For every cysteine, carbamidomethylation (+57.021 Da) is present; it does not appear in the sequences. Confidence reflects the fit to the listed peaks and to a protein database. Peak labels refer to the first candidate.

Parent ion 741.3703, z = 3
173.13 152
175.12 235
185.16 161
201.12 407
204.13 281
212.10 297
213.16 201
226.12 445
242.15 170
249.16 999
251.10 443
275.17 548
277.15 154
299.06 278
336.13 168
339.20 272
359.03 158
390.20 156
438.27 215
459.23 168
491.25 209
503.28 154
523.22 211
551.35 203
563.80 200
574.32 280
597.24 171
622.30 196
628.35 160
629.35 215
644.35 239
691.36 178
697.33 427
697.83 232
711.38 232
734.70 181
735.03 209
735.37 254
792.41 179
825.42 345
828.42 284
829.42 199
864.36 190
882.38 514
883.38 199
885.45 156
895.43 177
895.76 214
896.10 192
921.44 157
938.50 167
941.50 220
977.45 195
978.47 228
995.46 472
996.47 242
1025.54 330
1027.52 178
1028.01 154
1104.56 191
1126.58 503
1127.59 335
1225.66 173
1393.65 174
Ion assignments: nothing assigned
Call: unassigned

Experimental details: The analysed material came from Homo sapiens. Recorded for this sample: strain: MCF7; material: exosomes. Spectra from Q Exactive. MS2 resolution: low (0.5 m/z tolerance).